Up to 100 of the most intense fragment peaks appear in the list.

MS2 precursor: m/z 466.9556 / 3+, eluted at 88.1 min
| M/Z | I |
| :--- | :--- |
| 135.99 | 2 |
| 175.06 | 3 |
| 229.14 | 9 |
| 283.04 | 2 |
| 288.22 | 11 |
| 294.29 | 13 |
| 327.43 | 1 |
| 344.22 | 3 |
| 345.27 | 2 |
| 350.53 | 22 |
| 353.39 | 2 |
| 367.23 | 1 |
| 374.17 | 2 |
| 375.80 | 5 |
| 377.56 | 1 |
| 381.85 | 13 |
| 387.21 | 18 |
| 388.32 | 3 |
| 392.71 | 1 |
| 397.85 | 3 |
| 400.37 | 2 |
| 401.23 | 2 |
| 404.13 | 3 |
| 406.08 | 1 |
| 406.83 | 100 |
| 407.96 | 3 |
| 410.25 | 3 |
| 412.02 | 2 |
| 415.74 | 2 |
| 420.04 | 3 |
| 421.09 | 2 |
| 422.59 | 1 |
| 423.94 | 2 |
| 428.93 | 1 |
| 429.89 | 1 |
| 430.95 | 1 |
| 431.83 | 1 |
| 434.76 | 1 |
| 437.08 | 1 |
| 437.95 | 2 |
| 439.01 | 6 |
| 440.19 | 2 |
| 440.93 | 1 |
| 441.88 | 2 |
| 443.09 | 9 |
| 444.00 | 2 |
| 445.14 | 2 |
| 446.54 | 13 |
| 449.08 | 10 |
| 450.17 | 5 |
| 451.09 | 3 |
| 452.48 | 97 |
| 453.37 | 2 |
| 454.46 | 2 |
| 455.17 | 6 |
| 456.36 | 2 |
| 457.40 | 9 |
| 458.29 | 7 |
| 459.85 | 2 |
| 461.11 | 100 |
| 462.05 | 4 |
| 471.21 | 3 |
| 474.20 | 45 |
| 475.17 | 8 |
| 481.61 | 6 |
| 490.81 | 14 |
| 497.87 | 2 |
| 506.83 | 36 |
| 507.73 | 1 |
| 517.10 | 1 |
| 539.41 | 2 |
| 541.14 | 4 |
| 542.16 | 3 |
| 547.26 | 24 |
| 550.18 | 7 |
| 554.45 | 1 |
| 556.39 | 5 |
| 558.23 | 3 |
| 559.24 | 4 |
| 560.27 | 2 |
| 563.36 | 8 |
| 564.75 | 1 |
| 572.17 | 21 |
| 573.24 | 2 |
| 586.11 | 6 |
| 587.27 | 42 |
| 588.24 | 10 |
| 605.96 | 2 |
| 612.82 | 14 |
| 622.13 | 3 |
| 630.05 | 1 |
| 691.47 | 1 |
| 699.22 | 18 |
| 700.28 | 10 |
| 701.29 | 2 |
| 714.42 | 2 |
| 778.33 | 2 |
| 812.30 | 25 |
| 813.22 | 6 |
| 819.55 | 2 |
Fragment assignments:
175.06,y1
288.22,y2
294.29,y5(2+)
350.53,y6(2+) or b5(2+)
387.21,y3
388.32,y3 isotope
406.83,b6(2+)
461.11,p-H2O(3+)
474.20,y4
475.17,y4 isotope
506.83,b8(2+)
547.26,b9-H2O(2+)
586.11,b4
587.27,y5
588.24,y5 isotope
612.82,b10(2+)
699.22,b5
812.30,b6
813.22,b6 isotope
Proposed peptide: [+229.1629]-DPSGLLISVIR
How sure: 99%
PTMs: a TMT 6/10/11-plex tag on the N-terminus; Theoretical neutral mass: 1397.8445 Da; Matched intensity: 57%; Source protein: Exocyst complex component 4 (Exoc4, O35382); Residues: 19-29; Protein's organism: Mus musculus

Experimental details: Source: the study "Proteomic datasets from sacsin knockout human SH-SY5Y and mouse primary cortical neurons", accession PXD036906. organism=Mus musculus. Cleavage enzyme: trypsin. The method of fragmentation was CID. MS2 resolution: low (0.5 m/z tolerance).